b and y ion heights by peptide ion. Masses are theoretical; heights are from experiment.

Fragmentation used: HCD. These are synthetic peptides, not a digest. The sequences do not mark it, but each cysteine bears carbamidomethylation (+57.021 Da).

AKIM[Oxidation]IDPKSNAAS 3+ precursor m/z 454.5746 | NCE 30
106.050:100 "y1"
177.087:19 "y2"
200.139:25 "b2"
313.223:13 "b3"
337.677:3 "y7^2"
344.689:3 "b6^2"
460.259:19 "b4"
557.800:34 "b10^2"
573.343:22 "b5"
593.318:26 "b11^2"
628.837:9 "b12^2"
674.347:4 "y7"
688.370:93 "b6"
785.423:4 "b7"
913.518:5 "b8"

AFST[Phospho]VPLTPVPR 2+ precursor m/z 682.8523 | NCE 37
175.119:15 "y1"
219.113:63 "b2"
272.172:43 "y2"
306.145:11 "b3"
371.240:3 "y3"
468.293:100 "y4"
682.425:16 "y6"
779.477:37 "y7"
878.546:3 "y8"

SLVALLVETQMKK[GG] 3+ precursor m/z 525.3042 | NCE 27
201.123:100 "b2"
261.156:9 "y1"
300.192:21 "b3"
371.229:10 "b4"
375.202:3 "y5^2"
389.251:10 "y2"
439.724:2 "y6^2"
484.313:8 "b5"
489.258:10 "y7^2"
520.291:14 "y3"
545.800:13 "y8^2"
597.397:6 "b6"
602.342:11 "y9^2"
637.860:25 "y10^2"
648.350:10 "y4"
657.378:2 "b12^2"
687.395:23 "y11^2"
696.465:2 "b7"
749.397:29 "y5"
878.440:39 "y6"
977.508:29 "y7"
1090.593:7 "y8"

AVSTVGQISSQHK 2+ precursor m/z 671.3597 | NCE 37
147.113:7 "y1"
171.113:74 "b2"
258.145:13 "b3"
284.172:48 "y2"
359.193:11 "b4"
414.222:1 "y7^2"
442.733:8 "y8^2"
458.261:2 "b5"
492.267:6 "y9^2"
499.262:21 "y4"
542.791:4 "y10^2"
586.294:61 "y5"
643.341:1 "b7"
699.378:36 "y6"
827.437:7 "y7"
884.458:100 "y8"
983.527:26 "y9"
1084.575:10 "y10"
1171.607:25 "y11"

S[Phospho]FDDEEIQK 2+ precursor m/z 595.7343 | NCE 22
147.113:43 "y1"
275.171:28 "y2"
315.074:12 "b2"
388.255:16 "y3"
430.101:5 "b3"
438.701:3 "y7^2"
512.235:4 "y8^2"
517.298:26 "y4"
545.128:3 "b4"
646.341:25 "y5"
674.171:2 "b5"
761.368:60 "y6"
803.213:5 "b6"
876.395:100 "y7"
916.297:2 "b7"
1023.463:11 "y8"
1044.356:3 "b8"

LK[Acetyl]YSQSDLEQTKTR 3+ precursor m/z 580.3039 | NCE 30
175.119:3 "y1"
276.167:7 "y2"
284.197:43 "b2"
381.709:1 "y6^2"
404.262:4 "y3"
438.251:6 "y7^2"
447.260:6 "b3"
495.764:1 "y8^2"
505.309:8 "y4"
539.280:8 "y9^2"
603.310:10 "y10^2"
633.368:14 "y5"
646.826:44 "y11^2"
728.357:100 "y12^2"
762.410:14 "y6"
813.410:16 "y13^2"
864.410:4 "b7"
875.495:9 "y7"
990.521:8 "y8"
1077.553:18 "y9"
1205.612:4 "y10"
1292.644:3 "y11"

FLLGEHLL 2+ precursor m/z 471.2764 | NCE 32
132.102:40 "y1"
245.186:24 "y2"
261.160:61 "b2"
349.187:7 "b6^2"
382.245:33 "y3"
568.309:40 "y5"
681.393:100 "y6"
697.367:27 "b6"
794.477:31 "y7"
810.451:7 "b7"

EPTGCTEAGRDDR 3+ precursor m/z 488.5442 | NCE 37
175.119:60 "y1"
227.103:3 "b2"
290.146:98 "y2"
309.651:5 "y5^2"
345.170:36 "y6^2"
405.173:6 "y3"
409.691:15 "y7^2"
460.215:60 "y8^2"
540.230:38 "y9^2"
568.741:100 "y10^2"
619.265:68 "y11^2"
645.257:2 "b12^2"
667.791:3 "y12^2"

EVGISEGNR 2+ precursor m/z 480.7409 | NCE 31
175.119:6 "y1"
229.118:7 "b2"
286.140:7 "b3"
346.183:18 "y3"
475.226:12 "y4"
562.258:100 "y5"
675.342:8 "y6"
732.363:67 "y7"

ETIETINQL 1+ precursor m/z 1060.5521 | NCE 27
231.098:24 "b2"
260.160:32 "y2"
344.182:83 "b3"
374.203:68 "y3"
473.224:54 "b4"
487.287:12 "y4"
574.272:100 "b5"
588.335:24 "y5"
687.356:39 "b6"
717.378:7 "y6"
801.399:24 "b7"
929.457:46 "b8"

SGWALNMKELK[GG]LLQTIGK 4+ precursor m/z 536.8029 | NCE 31
145.061:51 "b2"
147.113:11 "y1"
159.113:5 "y3^2"
204.134:40 "y2"
317.218:16 "y3"
330.208:3 "y6^2"
331.140:33 "b3"
386.750:3 "y7^2"
402.177:12 "b4"
418.266:38 "y4"
507.819:14 "y8^2"
515.261:4 "b5"
546.325:55 "y5"
564.361:22 "y9^2"
581.678:6 "y14^3"
605.357:19 "y15^3"
659.409:62 "y6"
667.384:15 "y16^3"
686.391:4 "y17^3"
692.930:20 "y11^2"
758.450:28 "y12^2"
772.493:51 "y7"
815.471:100 "y13^2"
872.013:54 "y14^2"
907.532:57 "y15^2"
1014.631:7 "y8"
1256.757:6 "y10"

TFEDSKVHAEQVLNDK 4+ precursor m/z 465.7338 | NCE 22
147.113:6 "y1"
245.137:4 "y4^2"
249.123:29 "b2"
262.140:6 "y2"
376.183:31 "y3"
378.166:4 "b3"
382.180:6 "b10^3"
424.867:12 "b11^3"
456.581:100 "y12^3"
458.740:4 "y8^2"
489.267:55 "y4"
493.193:22 "b4"
494.923:4 "y13^3"
537.937:67 "y14^3"
572.767:8 "b10^2"
576.804:8 "y10^2"
586.960:94 "y15^3"
588.335:22 "y5"
636.796:53 "b11^2"
684.367:4 "y12^2"
686.331:25 "b12^2"
716.394:8 "y6"
741.881:8 "y13^2"
742.873:6 "b13^2"